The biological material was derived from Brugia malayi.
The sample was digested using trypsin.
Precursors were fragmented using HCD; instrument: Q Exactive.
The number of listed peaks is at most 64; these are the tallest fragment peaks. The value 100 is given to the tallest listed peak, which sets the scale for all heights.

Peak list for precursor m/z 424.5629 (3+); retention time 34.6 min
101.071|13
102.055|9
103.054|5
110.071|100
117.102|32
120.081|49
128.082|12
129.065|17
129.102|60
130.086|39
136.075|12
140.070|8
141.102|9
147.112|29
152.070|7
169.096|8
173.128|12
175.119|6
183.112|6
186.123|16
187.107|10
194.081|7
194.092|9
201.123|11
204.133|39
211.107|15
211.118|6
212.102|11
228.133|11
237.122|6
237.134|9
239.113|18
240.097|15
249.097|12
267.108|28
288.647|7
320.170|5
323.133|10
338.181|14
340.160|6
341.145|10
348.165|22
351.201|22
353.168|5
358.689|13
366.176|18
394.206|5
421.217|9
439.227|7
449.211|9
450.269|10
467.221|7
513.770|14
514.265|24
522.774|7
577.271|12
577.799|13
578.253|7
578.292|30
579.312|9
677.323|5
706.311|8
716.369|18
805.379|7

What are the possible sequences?
1. VQQTVHEVFGK (99%)

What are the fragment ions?
y1 147.112; y2 204.133; y3 351.201; y4 450.269; y5 579.312; y6 716.369; y6++ 358.689; y9++ 522.774; b2 228.133; y1-H2O 129.102; y1-NH3 130.086; y2-H2O 186.123; y2-NH3 187.107; y9-H2O++ 513.770; y9-NH3++ 514.265; y10-H2O++ 577.799; y10-NH3++ 578.292; b2-NH3 211.107; b3-H2O 338.181; b4-H2O 439.227; b7-NH3 805.379; int TV-CO 173.128; int TV-H2O 183.112; int TV 201.123; int VH 237.134; int HE-CO 239.113; int HE-H2O 249.097; int HE 267.108; int VHE-H2O 348.165; int VHE 366.176; int TVHE 467.221; immonium Q 101.071; immonium E 102.055; immonium H 110.071; immonium F 120.081